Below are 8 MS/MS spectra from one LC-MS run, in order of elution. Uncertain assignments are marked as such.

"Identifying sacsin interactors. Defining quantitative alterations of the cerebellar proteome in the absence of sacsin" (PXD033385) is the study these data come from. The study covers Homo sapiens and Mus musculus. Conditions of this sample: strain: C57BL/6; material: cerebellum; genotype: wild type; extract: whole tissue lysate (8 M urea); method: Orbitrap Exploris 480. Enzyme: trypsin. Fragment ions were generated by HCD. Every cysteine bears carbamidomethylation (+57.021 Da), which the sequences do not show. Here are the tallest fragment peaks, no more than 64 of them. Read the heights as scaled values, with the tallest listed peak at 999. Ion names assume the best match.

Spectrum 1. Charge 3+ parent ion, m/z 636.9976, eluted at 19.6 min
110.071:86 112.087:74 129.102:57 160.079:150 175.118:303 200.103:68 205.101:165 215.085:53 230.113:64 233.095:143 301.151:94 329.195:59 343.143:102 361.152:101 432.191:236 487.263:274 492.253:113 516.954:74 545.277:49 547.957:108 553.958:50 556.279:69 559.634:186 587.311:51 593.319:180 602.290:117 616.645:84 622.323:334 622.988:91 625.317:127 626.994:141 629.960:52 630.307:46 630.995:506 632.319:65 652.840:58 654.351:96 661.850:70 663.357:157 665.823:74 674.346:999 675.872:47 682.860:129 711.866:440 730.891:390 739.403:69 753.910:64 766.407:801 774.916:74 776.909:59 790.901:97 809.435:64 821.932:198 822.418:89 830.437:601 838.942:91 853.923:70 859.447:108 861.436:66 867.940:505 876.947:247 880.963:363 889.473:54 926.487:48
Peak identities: 112.09 = immonium R-NH3; 175.12 = y1; 200.10 = y4-NH3^2; 205.10 = a2; 215.09 = b2-H2O; 230.11 = internal TQ; 233.10 = b2; 301.15 = internal TQA; 329.20 = y3; 343.14 = b3-H2O; 361.15 = b3; 432.19 = b4; 487.26 = y5; 492.25 = y9^2; 545.28 = b5; 556.28 = y10^2; 559.63 = y15^3; 593.32 = y16^3; 602.29 = y6; 631.00 = precursor-H2O^3; 654.35 = b11^2; 674.35 = y12-NH3^2; 682.86 = y12^2; 711.87 = b12^2; 730.89 = y13-NH3^2; 739.40 = y13^2; 766.41 = y14-NH3^2; 774.92 = y14^2; 790.90 = b14^2; 838.94 = y15^2; 867.94 = b16^2; 880.96 = y16-NH3^2; 889.47 = y16^2; 926.49 = b8
Proposed sequence: MTQALPRQPQRDASPGR, 99%
Error: -2.0 ppm
Stretches of unproven order: P6-R7, P9-R11, A13-S14, P15-G16

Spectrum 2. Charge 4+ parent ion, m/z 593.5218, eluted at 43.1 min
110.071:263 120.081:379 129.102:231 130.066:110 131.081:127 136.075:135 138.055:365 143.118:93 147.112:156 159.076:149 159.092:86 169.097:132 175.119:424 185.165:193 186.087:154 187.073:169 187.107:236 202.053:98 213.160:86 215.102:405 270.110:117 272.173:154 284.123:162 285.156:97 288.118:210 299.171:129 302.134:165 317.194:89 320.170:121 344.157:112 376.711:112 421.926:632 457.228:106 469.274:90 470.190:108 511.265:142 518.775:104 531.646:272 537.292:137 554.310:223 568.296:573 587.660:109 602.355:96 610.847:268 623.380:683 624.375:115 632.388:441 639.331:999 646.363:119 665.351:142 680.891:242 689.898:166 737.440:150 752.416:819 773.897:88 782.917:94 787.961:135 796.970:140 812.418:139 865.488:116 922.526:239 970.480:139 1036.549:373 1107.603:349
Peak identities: 110.07 = immonium H; 120.08 = immonium F; 159.09 = immonium W; 175.12 = y1; 272.17 = y2; 284.12 = b3-CH4SO; 470.19 = b5-CH4SO; 537.29 = y4; 665.35 = y5; 812.42 = y6; 970.48 = y8
Proposed sequence: AM(ox)EEGVNHMWTVSAFQQHPR, 60% or AMEEGVNHM(ox)WTVSAFQQHPR, 30%
Another precursor seems to contribute: VDSANALANGLIAGGHAAR, 3+, precursor 593.31. Ions: 215.10 = b2; 302.13 = b3; 317.19 = y3; 568.30 = y6; 639.33 = y7; 752.42 = y8; 922.53 = y10; 1107.60 = y12

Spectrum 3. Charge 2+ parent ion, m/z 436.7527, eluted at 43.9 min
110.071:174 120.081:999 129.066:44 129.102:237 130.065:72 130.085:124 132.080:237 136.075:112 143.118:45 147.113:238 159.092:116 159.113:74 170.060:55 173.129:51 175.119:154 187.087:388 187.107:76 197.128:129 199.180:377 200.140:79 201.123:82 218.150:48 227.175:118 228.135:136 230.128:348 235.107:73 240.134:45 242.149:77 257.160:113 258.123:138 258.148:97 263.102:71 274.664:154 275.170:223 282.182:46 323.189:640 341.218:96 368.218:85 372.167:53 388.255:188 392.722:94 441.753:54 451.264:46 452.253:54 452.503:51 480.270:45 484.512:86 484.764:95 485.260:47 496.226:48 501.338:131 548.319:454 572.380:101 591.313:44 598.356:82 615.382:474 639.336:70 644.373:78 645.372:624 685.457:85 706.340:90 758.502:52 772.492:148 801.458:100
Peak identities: 129.10 = y1-H2O; 130.09 = y1-NH3; 147.11 = y1; 159.09 = immonium W; 230.13 = a2; 257.16 = y2-H2O; 258.12 = b2; 258.15 = y2-NH3; 275.17 = y2; 341.22 = internal NLL; 372.17 = b3; 388.26 = y3; 392.72 = y6-NH3^2; 501.34 = y4; 598.36 = y5-NH3; 615.38 = y5; 801.46 = y6
Proposed sequence: AWNLLQK, 99%
Error: -0.8 ppm
Stretches of unproven order: none

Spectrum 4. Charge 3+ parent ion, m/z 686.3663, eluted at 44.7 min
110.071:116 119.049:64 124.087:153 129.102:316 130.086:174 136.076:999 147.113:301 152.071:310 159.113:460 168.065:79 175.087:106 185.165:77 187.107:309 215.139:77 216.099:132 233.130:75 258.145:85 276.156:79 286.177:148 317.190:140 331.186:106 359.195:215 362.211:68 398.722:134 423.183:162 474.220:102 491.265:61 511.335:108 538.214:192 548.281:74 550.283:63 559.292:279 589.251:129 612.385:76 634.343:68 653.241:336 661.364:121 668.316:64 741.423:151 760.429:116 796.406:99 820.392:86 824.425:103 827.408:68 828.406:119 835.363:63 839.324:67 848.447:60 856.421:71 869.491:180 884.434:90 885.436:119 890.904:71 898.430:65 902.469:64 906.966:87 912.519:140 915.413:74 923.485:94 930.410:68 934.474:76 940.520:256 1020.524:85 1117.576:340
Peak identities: 129.10 = y1-H2O; 130.09 = y1-NH3; 147.11 = y1; 258.15 = y5-H2O^2; 286.18 = internal LTA; 362.21 = b7-H2O^2; 511.34 = b5; 550.28 = y11-H2O^2; 559.29 = y11^2; 612.39 = b6; 634.34 = y6; 741.42 = b7; 869.49 = b8; 906.97 = y18-NH3^2; 940.52 = b9; 1020.52 = y10; 1117.58 = y11
Proposed sequence: RAGLLTEQAPGDTLTAVESK, 85% or RAGLLTEQAPGDTLTAVSEK, 5%
Error: -1.4 ppm
Stretches of unproven order: R1-L5, G11-L14, T15-S19

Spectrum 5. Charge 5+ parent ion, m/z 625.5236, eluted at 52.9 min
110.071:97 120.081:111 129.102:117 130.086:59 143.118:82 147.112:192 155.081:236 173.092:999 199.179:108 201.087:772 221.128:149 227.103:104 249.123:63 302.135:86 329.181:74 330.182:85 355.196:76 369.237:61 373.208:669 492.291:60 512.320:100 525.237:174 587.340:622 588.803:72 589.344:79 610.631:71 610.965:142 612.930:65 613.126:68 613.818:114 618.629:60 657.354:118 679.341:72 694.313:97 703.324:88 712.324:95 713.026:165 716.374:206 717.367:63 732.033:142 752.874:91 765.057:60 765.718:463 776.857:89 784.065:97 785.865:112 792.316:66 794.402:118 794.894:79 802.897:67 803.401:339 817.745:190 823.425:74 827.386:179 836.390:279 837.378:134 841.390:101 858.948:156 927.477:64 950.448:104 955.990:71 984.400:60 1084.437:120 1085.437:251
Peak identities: 110.07 = immonium H; 120.08 = immonium F; 329.18 = internal GITG; 330.18 = b5^2; 492.29 = y4; 512.32 = b4; 713.03 = y19^3; 716.37 = b6; 732.03 = y20^3; 765.72 = y21^3; 803.40 = y22^3; 823.43 = y14^2; 858.95 = y15^2; 927.48 = y16^2; 955.99 = y17^2
Proposed sequence: RILEM(ox)GITGPEGHALSRPEELEAEAVFR, 90%
Error: -0.1 ppm
Stretches of unproven order: R1-E4, P10-E11, L15-E24, A25-R28

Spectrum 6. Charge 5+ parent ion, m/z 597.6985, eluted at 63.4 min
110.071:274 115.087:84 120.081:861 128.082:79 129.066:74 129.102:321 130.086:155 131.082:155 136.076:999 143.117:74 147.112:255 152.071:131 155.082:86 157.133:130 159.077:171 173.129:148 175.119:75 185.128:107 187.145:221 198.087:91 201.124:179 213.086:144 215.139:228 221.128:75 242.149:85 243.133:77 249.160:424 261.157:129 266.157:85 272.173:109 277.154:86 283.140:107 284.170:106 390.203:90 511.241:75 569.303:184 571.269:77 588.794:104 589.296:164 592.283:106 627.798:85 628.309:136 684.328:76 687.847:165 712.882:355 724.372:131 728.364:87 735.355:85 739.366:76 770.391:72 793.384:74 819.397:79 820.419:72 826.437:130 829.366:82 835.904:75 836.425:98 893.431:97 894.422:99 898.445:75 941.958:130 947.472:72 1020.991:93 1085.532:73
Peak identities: 110.07 = immonium H; 120.08 = immonium F; 129.07 = internal GA; 129.10 = y1-H2O; 130.09 = y1-NH3; 136.08 = immonium Y; 147.11 = y1; 157.13 = internal IA-CO; 185.13 = internal IA; 213.09 = internal PD; 249.16 = a2; 277.15 = b2; 284.17 = y2; 569.30 = y5; 628.31 = y17^3; 712.88 = y13^2; 739.37 = y20^3; 770.39 = y14^2; 835.90 = y15^2; 893.43 = y16^2; 941.96 = y17^2; 1085.53 = b20^2
Proposed sequence: YIANLGHGLYPDMDPERVGAFVDAVHK, 90%
Error: -3.0 ppm
Stretches of unproven order: Y1-I2, A3-H7, G8-Y10, P15-A20, F21-V22, D23-V25

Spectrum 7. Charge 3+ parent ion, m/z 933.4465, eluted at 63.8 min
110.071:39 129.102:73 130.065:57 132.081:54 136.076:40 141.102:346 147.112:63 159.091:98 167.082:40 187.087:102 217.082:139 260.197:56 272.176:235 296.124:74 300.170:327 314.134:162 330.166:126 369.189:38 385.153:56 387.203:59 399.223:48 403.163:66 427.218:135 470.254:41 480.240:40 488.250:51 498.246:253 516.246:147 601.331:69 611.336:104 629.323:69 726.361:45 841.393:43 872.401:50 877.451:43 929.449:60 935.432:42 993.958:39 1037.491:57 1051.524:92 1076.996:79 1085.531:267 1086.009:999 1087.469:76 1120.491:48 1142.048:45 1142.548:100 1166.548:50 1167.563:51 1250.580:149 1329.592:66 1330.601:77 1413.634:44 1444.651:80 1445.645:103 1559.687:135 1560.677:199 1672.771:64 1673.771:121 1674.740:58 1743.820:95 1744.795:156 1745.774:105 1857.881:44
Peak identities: 129.10 = y1-H2O; 136.08 = immonium Y; 147.11 = y1; 159.09 = immonium W; 260.20 = y2; 272.18 = a2; 296.12 = internal PSE-H2O; 300.17 = b2; 314.13 = internal PSE; 330.17 = internal SEI; 369.19 = b3-H2O; 385.15 = internal WSE-H2O; 387.20 = b3; 403.16 = internal WSE; 427.22 = internal SEIP; 488.25 = a4; 516.25 = b4; 601.33 = a5; 611.34 = internal PSEIAI; 629.32 = b5; 872.40 = y16^2; 877.45 = y8; 1051.52 = y10; 1077.00 = y20-NH3^2; 1142.05 = y21^2; 1142.55 = y21^2 13C; 1166.55 = y11; 1329.59 = y12; 1330.60 = y12 13C; 1444.65 = y13; 1445.65 = y13 13C; 1559.69 = y14; 1560.68 = y14 13C; 1672.77 = y15; 1673.77 = y15 13C; 1743.82 = y16
Proposed sequence: LWSEIPSEIAIDDYDSSGTSKDEIK, 99%
Error: -0.2 ppm
Stretches of unproven order: L1-W2, P6-I9, G18-E23

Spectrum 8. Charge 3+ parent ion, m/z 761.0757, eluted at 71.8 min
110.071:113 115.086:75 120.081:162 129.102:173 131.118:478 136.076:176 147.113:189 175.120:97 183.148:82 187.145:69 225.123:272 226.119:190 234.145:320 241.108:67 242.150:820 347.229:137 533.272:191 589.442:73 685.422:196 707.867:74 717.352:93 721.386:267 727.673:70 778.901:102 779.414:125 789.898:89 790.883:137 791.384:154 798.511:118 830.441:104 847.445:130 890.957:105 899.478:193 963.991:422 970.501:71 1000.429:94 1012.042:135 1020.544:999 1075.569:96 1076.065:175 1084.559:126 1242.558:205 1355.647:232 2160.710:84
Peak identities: 129.10 = y1-H2O; 147.11 = y1; 225.12 = b2-NH3; 226.12 = internal PQ; 234.15 = y2; 242.15 = b2; 347.23 = y3; 685.42 = y6; 721.39 = y12^2; 778.90 = y13^2; 789.90 = b13-H2O^2; 798.51 = y7; 847.45 = b14^2; 890.96 = y15-NH3^2; 899.48 = y15^2; 963.99 = y16^2; 1012.04 = y17-NH3^2; 1020.54 = y17^2; 1075.57 = y18-H2O^2; 1076.07 = y18-NH3^2; 1084.56 = y18^2
Proposed sequence: LQLEQLDERWGDLPQIISK, 99%
Error: -2.7 ppm
Stretches of unproven order: Q5-L6, E8-D12, Q15-I16